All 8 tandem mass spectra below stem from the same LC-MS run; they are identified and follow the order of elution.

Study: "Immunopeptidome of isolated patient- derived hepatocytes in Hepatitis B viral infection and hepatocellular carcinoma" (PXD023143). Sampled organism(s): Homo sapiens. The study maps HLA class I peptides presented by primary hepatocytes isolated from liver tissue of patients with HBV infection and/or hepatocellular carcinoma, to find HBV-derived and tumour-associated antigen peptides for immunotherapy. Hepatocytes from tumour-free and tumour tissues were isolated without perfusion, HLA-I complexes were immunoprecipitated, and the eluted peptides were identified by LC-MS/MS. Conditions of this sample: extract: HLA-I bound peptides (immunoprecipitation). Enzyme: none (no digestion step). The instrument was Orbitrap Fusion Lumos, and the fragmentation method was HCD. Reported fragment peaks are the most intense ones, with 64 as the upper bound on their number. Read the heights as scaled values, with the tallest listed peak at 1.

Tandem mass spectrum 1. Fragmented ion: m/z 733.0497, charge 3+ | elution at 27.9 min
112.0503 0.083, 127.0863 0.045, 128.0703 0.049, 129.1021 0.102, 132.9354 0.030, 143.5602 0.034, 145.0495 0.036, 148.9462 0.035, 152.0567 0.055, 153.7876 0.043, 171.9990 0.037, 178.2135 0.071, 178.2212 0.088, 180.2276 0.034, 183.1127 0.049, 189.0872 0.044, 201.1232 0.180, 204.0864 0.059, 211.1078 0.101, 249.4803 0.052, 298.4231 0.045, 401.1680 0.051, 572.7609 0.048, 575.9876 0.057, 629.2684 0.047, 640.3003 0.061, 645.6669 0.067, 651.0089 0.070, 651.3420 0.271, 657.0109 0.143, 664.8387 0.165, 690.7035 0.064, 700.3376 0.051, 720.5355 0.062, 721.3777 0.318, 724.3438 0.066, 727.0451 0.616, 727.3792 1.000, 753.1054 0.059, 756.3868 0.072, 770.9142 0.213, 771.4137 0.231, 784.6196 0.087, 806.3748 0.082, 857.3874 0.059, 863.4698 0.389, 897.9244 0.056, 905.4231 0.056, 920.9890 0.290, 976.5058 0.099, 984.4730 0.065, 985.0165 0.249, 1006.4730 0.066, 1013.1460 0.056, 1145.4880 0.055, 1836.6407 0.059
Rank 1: EVQDGKVISSREQVHQTTR
Chance of being right: 90%
Lower-ranked matches: n/a
Cleavages seen: 6 of 18
Protein: Keratin, type I cytoskeletal 17 (KRT17, Q04695)
Protein's organism: Homo sapiens
Precursor neutral mass: 2196.127 Da
Fragment matches:
| m/z | ion |
|---|---|
| 201.12 | a2 |
| 211.11 | b2-H2O |
| 640.30 | b6-NH3 |
| 657.01 | y17³⁺ |
| 664.84 | b12²⁺ |
| 721.38 | y12²⁺ |
| 727.05 | prec-H2O³⁺ |
| 727.38 | prec-NH3³⁺ |
| 756.39 | b7 |
| 770.91 | y13²⁺ |
| 771.41 | y13²⁺ isotope |
| 863.47 | y15²⁺ |
| 920.99 | y16²⁺ |
| 976.51 | y17-NH3²⁺ |
| 985.02 | y17²⁺ |

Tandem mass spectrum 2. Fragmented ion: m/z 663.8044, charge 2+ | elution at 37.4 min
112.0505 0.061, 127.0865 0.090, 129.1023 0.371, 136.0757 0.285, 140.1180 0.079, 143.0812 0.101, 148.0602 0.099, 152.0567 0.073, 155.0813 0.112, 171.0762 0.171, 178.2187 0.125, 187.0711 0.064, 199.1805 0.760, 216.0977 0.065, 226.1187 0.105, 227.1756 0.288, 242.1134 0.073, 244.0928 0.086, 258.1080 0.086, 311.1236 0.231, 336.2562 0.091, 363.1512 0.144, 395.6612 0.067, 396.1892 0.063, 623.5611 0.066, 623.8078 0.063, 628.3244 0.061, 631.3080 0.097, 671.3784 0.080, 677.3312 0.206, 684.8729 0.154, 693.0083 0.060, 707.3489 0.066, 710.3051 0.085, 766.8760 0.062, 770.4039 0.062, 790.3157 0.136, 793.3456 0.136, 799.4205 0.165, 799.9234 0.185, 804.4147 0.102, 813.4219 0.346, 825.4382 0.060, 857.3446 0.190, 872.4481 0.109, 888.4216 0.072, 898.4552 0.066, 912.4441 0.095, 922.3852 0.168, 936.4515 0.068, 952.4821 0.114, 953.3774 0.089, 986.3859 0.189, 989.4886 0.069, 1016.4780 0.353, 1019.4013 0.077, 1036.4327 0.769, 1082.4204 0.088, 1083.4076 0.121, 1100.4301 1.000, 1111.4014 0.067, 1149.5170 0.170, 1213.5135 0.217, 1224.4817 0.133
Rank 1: ILNEM[Oxidation]RDQYE
Chance of being right: 99%
Lower-ranked matches: n/a
Cleavages seen: 8 of 9
Precursor neutral mass: 1325.594 Da
Fragment matches:
| m/z | ion |
|---|---|
| 136.08 | Y immonium |
| 148.06 | y1 |
| 199.18 | a2 |
| 227.18 | b2 |
| 311.12 | y2 |
| 710.31 | y5 |
| 793.35 | y6-CH4SO |
| 857.34 | y6 |
| 888.42 | b7 |
| 922.39 | y7-CH4SO |
| 952.48 | b8-CH4SO |
| 986.39 | y7 |
| 1016.48 | b8 |
| 1036.43 | y8-CH4SO |
| 1082.42 | y8-H2O |
| 1083.41 | y8-NH3 |
| 1100.43 | y8 |
| 1149.52 | y9-CH4SO |
| 1213.51 | y9 |

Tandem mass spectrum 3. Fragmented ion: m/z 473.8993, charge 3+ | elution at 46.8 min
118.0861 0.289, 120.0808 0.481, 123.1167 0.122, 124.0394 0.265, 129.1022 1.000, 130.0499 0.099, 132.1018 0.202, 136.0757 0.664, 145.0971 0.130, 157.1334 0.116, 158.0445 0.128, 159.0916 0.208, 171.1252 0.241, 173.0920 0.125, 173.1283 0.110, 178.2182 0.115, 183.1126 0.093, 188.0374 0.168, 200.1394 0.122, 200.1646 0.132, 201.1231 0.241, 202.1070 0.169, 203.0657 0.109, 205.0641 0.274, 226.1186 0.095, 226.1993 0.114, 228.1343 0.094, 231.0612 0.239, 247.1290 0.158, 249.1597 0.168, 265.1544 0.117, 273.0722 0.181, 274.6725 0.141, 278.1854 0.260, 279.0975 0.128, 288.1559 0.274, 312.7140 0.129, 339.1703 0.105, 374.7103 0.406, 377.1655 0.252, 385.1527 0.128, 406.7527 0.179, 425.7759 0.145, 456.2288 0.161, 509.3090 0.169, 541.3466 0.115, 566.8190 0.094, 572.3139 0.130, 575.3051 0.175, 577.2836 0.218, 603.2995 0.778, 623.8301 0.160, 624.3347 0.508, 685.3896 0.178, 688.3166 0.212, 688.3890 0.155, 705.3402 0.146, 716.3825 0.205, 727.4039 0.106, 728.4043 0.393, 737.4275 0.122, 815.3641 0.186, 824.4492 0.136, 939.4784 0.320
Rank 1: GM[Oxidation]IYDSLDYAKK
Chance of being right: 99%
Lower-ranked matches: n/a
Cleavages seen: 5 of 11
Protein: Small ribosomal subunit protein eS24 (RPS24, P62847)
Protein's organism: Homo sapiens
Precursor neutral mass: 1418.676 Da
Fragment matches:
| m/z | ion |
|---|---|
| 129.10 | y1-H2O |
| 136.08 | Y immonium |
| 205.06 | b2 |
| 509.31 | y4 |
| 624.33 | y5 |
| 824.45 | y7 |
| 939.48 | y8 |

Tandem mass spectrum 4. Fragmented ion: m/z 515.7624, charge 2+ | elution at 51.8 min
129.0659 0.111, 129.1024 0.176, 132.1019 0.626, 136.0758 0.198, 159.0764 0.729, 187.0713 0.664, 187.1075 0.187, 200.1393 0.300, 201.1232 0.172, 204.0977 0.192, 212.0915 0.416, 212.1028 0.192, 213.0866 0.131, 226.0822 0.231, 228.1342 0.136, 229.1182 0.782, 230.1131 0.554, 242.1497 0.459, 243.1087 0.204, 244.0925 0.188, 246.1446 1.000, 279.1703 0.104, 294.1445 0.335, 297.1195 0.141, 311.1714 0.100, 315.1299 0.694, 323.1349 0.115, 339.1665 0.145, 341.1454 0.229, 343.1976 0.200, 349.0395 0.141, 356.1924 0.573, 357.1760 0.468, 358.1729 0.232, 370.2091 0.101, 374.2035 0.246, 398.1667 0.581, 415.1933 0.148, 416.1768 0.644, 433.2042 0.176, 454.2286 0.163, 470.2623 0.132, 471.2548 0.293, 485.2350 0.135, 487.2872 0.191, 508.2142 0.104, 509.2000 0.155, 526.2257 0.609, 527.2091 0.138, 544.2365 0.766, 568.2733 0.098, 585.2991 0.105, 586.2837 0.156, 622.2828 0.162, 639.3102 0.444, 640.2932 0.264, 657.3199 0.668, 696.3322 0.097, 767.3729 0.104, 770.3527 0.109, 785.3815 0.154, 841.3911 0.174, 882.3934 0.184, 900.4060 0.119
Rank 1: DAQTQIQNI
Chance of being right: 99%
Lower-ranked matches: n/a
Cleavages seen: 7 of 8
Protein: Protein transport protein Sec23A (SEC23A, Q15436)
Protein's organism: Homo sapiens
Precursor neutral mass: 1029.510 Da
Fragment matches:
| m/z | ion |
|---|---|
| 132.10 | y1 |
| 159.08 | a2 |
| 187.07 | b2 |
| 212.10 | internal QT-H2O |
| 228.13 | y2-H2O |
| 229.12 | y2-NH3 |
| 230.11 | internal QT |
| 242.15 | internal QI |
| 243.11 | internal QN |
| 246.14 | y2 |
| 297.12 | b3-H2O |
| 315.13 | b3 |
| 343.20 | internal TQI |
| 356.19 | y3-H2O |
| 357.18 | y3-NH3 |
| 358.17 | internal QTQ |
| 370.21 | internal QIQ |
| 374.20 | y3 |
| 398.17 | b4-H2O |
| 416.18 | b4 |
| 470.26 | y4-NH3 |
| 471.25 | internal QTQI |
| 487.29 | y4 |
| 526.23 | b5-H2O |
| 527.21 | b5-NH3 |
| 544.24 | b5 |
| 639.31 | b6-H2O |
| 640.29 | b6-NH3 |
| 657.32 | b6 |
| 767.37 | b7-H2O |
| 785.38 | b7 |
| 882.39 | b8-NH3 |

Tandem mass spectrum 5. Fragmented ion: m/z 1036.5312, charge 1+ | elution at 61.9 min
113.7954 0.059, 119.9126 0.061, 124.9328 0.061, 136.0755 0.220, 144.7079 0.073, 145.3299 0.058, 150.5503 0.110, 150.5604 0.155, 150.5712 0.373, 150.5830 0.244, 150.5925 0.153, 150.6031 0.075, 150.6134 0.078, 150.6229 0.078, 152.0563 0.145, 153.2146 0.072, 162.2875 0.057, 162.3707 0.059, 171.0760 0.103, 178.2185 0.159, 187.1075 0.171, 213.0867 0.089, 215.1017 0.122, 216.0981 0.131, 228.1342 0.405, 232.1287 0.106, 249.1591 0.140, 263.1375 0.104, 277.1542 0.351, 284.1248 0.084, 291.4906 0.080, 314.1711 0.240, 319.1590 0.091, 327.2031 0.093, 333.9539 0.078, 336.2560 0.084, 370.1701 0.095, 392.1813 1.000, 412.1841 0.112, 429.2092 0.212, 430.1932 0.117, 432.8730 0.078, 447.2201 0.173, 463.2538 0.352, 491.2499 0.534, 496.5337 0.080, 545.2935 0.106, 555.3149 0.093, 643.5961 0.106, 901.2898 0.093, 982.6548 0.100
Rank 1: YLDVVQSNV
Chance of being right: 99%
Lower-ranked matches: n/a
Cleavages seen: 6 of 8
Protein: Ubiquitin-conjugating enzyme E2 variant 3 (UEVLD, Q8IX04)
Protein's organism: Homo sapiens
Precursor neutral mass: 1035.524 Da
Fragment matches:
| m/z | ion |
|---|---|
| 136.08 | Y immonium |
| 232.13 | y2 |
| 249.16 | a2 |
| 277.15 | b2 |
| 314.17 | internal DVV |
| 319.16 | y3 |
| 327.20 | internal VVQ |
| 392.18 | b3 |
| 429.21 | y4-H2O |
| 430.19 | y4-NH3 |
| 447.22 | y4 |
| 463.25 | a4 |
| 491.25 | b4 |

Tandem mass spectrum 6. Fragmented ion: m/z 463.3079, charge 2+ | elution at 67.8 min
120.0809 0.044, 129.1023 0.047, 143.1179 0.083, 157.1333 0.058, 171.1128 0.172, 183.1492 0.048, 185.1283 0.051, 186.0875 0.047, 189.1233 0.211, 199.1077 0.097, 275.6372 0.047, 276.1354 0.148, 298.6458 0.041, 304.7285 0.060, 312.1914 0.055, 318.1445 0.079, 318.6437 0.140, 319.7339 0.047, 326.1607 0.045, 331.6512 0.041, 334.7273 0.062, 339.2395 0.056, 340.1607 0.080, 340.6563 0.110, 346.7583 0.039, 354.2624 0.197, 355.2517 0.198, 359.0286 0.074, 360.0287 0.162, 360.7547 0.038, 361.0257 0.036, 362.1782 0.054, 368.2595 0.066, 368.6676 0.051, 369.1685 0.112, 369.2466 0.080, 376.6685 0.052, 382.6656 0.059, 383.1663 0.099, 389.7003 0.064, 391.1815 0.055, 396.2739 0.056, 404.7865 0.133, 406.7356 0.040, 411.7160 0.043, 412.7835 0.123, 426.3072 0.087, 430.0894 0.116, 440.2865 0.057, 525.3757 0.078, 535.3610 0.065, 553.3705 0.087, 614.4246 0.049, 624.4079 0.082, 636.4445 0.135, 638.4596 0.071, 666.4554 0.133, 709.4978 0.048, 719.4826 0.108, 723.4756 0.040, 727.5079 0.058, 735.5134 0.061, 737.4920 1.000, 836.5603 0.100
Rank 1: TPIKLLAVA
Chance of being right: 99%
Lower-ranked matches: n/a
Cleavages seen: 8 of 8
Protein: Vinculin (VCL, P18206)
Protein's organism: Homo sapiens
Precursor neutral mass: 924.601 Da
Fragment matches:
| m/z | ion |
|---|---|
| 171.11 | a2 |
| 189.12 | y2 |
| 199.11 | b2 |
| 312.19 | b3 |
| 339.24 | internal PIK |
| 369.25 | b7²⁺ |
| 412.78 | y8²⁺ |
| 426.31 | internal KLLA |
| 440.29 | b4 |
| 525.38 | a5 |
| 535.36 | b5-H2O |
| 553.37 | b5 |
| 614.42 | y6 |
| 636.44 | internal PIKLLA |
| 638.46 | a6 |
| 666.46 | b6 |
| 709.50 | a7 |
| 719.48 | b7-H2O |
| 727.51 | y7 |
| 737.49 | b7 |
| 836.56 | b8 |

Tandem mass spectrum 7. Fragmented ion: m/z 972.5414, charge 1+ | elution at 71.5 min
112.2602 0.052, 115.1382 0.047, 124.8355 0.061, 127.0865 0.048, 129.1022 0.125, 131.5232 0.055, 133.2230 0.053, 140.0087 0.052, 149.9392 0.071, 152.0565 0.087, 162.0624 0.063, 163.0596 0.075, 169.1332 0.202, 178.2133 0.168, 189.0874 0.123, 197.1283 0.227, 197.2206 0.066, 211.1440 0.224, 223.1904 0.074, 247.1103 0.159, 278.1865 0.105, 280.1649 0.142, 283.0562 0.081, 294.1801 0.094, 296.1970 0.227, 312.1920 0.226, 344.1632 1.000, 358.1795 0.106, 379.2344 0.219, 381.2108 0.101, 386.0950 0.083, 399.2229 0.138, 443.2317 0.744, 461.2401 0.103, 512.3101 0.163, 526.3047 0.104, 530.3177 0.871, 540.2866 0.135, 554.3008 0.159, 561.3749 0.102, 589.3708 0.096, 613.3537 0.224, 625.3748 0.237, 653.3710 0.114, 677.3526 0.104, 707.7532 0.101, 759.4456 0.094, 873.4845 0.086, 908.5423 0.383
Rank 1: VPVM[Oxidation]PLTSI
Chance of being right: 99%
Lower-ranked matches: n/a
Cleavages seen: 6 of 8
Protein: Zinc finger CCCH domain-containing protein 7A (ZC3H7A, Q8IWR0)
Protein's organism: Homo sapiens
Precursor neutral mass: 971.534 Da
Fragment matches:
| m/z | ion |
|---|---|
| 169.13 | a2 |
| 197.13 | b2 |
| 294.18 | internal PLT-H2O |
| 296.20 | b3 |
| 312.19 | internal PLT |
| 344.16 | internal PVM[Oxidation] |
| 358.18 | internal M[Oxidation]PL |
| 379.23 | b4-CH4SO |
| 399.22 | internal PLTS |
| 443.23 | b4 |
| 512.31 | y5-H2O |
| 530.32 | y5 |
| 540.29 | b5 |
| 554.30 | internal PVM[Oxidation]PL |
| 589.37 | b6-CH4SO |
| 613.35 | y6-CH4SO |
| 625.37 | a6 |
| 653.37 | b6 |
| 677.35 | y6 |
| 873.48 | y8 |
| 908.54 | prec-CH4SO |

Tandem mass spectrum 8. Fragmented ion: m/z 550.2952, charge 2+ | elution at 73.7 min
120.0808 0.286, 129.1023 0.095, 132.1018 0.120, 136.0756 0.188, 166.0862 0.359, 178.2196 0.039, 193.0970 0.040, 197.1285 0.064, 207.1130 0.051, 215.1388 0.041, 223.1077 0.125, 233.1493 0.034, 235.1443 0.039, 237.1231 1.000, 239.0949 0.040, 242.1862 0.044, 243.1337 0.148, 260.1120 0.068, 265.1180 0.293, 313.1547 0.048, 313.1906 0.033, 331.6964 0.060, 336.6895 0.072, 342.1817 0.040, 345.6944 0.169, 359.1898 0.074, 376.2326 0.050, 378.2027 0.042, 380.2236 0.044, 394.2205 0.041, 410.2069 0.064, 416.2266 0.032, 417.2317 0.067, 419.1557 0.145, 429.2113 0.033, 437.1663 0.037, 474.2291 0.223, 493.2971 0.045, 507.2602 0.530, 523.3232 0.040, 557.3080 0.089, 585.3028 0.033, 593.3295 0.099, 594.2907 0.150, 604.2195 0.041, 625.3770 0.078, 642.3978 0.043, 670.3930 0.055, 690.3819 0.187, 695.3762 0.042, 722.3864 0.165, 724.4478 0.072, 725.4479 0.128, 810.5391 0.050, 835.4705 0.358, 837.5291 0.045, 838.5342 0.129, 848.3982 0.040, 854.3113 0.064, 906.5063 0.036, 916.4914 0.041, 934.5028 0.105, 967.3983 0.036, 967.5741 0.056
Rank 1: TYIKSPPFF
Chance of being right: 99%
Lower-ranked matches: n/a
Cleavages seen: 7 of 8
Protein: Cytoplasmic aconitate hydratase (ACO1, P21399)
Protein's organism: Homo sapiens
Precursor neutral mass: 1098.576 Da
Fragment matches:
| m/z | ion |
|---|---|
| 120.08 | F immonium |
| 136.08 | Y immonium |
| 166.09 | y1 |
| 237.12 | a2 |
| 242.19 | internal IK |
| 265.12 | b2 |
| 313.15 | y2 |
| 336.69 | b6-H2O²⁺ |
| 342.18 | internal PPF |
| 345.69 | b6²⁺ |
| 378.20 | b3 |
| 394.22 | b7²⁺ |
| 410.21 | y3 |
| 429.21 | internal SPPF |
| 507.26 | y4 |
| 593.33 | b5 |
| 594.29 | y5 |
| 690.38 | b6 |
| 722.39 | y6 |
| 835.47 | y7 |
| 906.51 | a8 |
| 916.49 | b8-H2O |
| 934.50 | b8 |